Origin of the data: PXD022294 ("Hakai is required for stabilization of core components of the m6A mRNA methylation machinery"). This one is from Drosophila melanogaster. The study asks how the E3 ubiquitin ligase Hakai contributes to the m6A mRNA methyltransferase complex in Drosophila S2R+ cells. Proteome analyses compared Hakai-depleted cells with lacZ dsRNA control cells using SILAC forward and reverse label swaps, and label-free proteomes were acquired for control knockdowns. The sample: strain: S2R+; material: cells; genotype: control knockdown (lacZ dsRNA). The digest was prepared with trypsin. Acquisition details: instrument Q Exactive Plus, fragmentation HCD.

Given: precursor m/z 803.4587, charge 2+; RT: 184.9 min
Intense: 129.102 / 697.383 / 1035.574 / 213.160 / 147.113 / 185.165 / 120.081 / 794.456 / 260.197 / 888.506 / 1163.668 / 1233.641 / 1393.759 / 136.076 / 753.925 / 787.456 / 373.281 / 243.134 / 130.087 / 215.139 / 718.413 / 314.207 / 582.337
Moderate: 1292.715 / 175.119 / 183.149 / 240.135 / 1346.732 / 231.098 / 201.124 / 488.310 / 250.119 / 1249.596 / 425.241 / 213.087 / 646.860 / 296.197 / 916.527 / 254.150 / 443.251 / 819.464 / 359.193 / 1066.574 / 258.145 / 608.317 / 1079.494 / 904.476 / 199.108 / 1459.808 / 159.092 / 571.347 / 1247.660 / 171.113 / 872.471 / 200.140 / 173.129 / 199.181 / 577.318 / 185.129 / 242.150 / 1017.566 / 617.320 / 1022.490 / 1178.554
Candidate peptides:
- VLTEKFTGLEDLLK 0.99
Modified residues: none
Formula: C74H124N16O23
Calculated mass: 1604.9025 Da
Mass error: +0.2 ppm
Bonds covered: 11 of 13
Protein: E3 SUMO-protein ligase RanBP2 (Nup358, A0A0B4K7J2)
Species: Drosophila melanogaster
Residues the ladder does not order: G8-E10
Fragment annotation: immonium F (120.081), y1-H2O (129.102), y1-NH3 (130.087), y1 (147.113), int GL (171.113), a2 (185.165), int TE-H2O (213.087), b2 (213.160), int LT (215.139), int TE (231.098), int EK-H2O (240.135), int LE (243.134), int EK (258.145), y2 (260.197), b3-H2O (296.197), b3 (314.207), int TEK (359.193), y3 (373.281), b4-H2O (425.241), b4 (443.251), y4 (488.310), b5 (571.347), y10²⁺ (582.337), b11-H2O²⁺ (608.317), b11²⁺ (617.320), y11²⁺ (646.860), y12²⁺ (697.383), b6 (718.413), y13²⁺ (753.925), y7 (787.456), prec-H2O²⁺ (794.456), b7 (819.464), y8 (888.506), y9-H2O (1017.566), y9 (1035.574), y10 (1163.668), b11 (1233.641), y11 (1292.715), b12 (1346.732), y12 (1393.759), b13 (1459.808)